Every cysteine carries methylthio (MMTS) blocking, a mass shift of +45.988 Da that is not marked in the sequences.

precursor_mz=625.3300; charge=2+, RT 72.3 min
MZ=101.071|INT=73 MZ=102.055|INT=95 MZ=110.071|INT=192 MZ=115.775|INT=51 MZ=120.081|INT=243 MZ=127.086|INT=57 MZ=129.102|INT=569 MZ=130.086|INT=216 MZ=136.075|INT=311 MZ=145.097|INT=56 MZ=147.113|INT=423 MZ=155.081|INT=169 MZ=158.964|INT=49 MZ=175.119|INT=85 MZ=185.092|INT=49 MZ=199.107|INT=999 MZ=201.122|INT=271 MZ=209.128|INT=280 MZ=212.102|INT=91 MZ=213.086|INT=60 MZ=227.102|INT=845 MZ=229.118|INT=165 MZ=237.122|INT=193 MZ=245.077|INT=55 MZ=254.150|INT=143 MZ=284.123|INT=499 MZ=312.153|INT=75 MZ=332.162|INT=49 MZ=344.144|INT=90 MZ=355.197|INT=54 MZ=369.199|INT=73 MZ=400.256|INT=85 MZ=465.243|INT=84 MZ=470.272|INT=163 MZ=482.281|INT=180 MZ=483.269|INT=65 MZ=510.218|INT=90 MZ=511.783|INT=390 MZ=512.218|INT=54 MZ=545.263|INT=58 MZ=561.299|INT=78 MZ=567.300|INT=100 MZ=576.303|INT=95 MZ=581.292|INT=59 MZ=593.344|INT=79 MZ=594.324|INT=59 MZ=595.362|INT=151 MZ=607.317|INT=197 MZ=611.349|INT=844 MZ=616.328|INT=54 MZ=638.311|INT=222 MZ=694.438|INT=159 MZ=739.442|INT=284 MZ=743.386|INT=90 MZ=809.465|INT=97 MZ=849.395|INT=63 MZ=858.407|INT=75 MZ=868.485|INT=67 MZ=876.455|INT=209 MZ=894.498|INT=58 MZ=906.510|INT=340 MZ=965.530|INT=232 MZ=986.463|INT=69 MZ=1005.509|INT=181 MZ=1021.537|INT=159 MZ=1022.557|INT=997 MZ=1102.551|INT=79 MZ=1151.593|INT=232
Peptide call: VEDPDVIIGHR
Confidence: 99%
Other possibilities: none found
PTMs: none
Formula: C54H88N16O18
Monoisotopic mass: 1248.6463 Da
Intensity explained: 16%
Bonds covered: 8 of 10
From protein: DNA polymerase alpha catalytic subunit A (POL1, P13382)
Protein positions: 629-639
Taxon: Saccharomyces cerevisiae
Residues the ladder does not order: V1-E2, G9-H10
Labelled peaks: 102.055 = Imm-E | 110.071 = Imm-H | 175.119 = y1 | 201.122 = a2 | 229.118 = b2 | 344.144 = b3 | 369.199 = y3 | 482.281 = y4 | 595.362 = y5 | 616.328 = prec-H2O²⁺ | 694.438 = y6 | 809.465 = y7 | 906.510 = y8 | 1021.537 = y9
Probably co-isolated: TYQDWSPPTR, 2+, precursor 625.79. Ions: 470.272 = y4 | 743.386 = y6 | 858.407 = y7 | 986.463 = y8

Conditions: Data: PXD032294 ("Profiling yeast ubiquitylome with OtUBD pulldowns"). The biological material was derived from Saccharomyces cerevisiae. Sample conditions: material: whole cell lysate, affinity pulldown eluate; medium: YPD; time: mid-exponential phase. Digestion was done with trypsin. The spectra were recorded on Q Exactive.